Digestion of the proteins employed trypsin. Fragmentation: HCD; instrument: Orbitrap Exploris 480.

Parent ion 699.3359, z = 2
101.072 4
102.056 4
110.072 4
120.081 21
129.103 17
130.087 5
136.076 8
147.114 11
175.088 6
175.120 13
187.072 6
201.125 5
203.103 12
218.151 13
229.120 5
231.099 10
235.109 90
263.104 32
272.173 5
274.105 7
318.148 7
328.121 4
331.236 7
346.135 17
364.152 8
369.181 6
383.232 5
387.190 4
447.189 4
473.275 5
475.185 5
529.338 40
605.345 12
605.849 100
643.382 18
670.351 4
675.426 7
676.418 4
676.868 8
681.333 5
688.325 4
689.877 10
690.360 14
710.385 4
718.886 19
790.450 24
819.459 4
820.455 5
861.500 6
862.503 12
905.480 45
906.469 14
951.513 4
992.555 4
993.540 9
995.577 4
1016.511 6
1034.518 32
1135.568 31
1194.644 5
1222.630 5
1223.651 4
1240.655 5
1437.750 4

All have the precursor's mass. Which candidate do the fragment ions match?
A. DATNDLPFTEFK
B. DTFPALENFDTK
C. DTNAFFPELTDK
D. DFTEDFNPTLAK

D
b and y ions matched to peaks: 2 for A, 3 for B, 1 for C and 11 for D.

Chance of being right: 0.99
Peak identities: 147.114 = y1 +K, 218.151 = y2 +A, 331.236 = y3 +L, 529.338 = y5 +PT, 643.382 = y6 +N, 790.450 = y7 +F, 905.480 = y8 +D, 1034.518 = y9 +E, 1135.568 = y10 +T, 263.104 = b2 +DF, 364.152 = b3 +T, 129.103 = y1-18, 130.087 = y1-17, 201.125 = y2-17, 1016.511 = y9-18, 475.185 = b4-18, 235.109 = a2, 203.103 = int(TE-28), 231.099 = int(TE), 383.232 = int(PTLA), 102.056 = imm(E), 120.081 = imm(F)